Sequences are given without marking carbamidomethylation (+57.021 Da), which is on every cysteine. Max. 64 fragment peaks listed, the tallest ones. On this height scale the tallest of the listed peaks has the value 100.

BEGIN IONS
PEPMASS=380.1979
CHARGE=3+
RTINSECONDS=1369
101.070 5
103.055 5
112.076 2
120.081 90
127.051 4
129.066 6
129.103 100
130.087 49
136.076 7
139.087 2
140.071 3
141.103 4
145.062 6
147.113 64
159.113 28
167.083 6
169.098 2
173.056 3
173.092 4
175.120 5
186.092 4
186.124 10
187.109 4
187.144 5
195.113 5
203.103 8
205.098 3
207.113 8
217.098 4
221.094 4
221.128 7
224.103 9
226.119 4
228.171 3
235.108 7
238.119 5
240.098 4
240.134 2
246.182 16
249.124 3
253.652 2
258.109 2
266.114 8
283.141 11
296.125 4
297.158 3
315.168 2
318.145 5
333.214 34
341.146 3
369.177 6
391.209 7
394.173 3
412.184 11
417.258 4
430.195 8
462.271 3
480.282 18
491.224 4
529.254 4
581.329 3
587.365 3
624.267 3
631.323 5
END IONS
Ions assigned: 147.113 -> y1 +K; 246.182 -> y2 +V; 333.214 -> y3 +S; 480.282 -> y4 +F; 581.329 -> y5 +T; 173.056 -> b2 +DG; 430.195 -> b4 +KE; 129.103 -> y1-H2O; 130.087 -> y1-NH3; 228.171 -> y2-H2O; 462.271 -> y4-H2O; 283.141 -> b3-H2O; 412.184 -> b4-H2O; 145.062 -> a2; 159.113 -> internal-SV-CO; 169.098 -> internal-SV-H2O; 186.124 -> internal-GK; 187.109 -> internal-SV; 207.113 -> internal-FS-CO; 217.098 -> internal-FS-H2O; 221.128 -> internal-TF-CO; 235.108 -> internal-FS; 240.098 -> internal-EQ-H2O; 249.124 -> internal-TF; 258.109 -> internal-EQ; 297.158 -> internal-GKE-H2O; 315.168 -> internal-GKE; 101.070 -> Q immonium; 120.081 -> F immonium
Call: DGKEQTFSVK (99%)
Modifications: none
Error: +4.6 ppm
Share of listed intensity explained: 76%
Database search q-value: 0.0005
Observed mass: 1137.572 Da

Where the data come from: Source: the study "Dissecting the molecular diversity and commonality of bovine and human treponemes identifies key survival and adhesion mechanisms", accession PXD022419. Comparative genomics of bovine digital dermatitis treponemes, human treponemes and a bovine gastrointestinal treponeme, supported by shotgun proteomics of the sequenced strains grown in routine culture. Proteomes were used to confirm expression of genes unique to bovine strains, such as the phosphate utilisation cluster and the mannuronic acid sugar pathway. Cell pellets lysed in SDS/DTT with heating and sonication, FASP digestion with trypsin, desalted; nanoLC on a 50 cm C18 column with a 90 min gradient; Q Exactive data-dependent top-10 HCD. The sample: material: cell pellet. For digestion, trypsin was used. The instrument in this experiment was Q Exactive.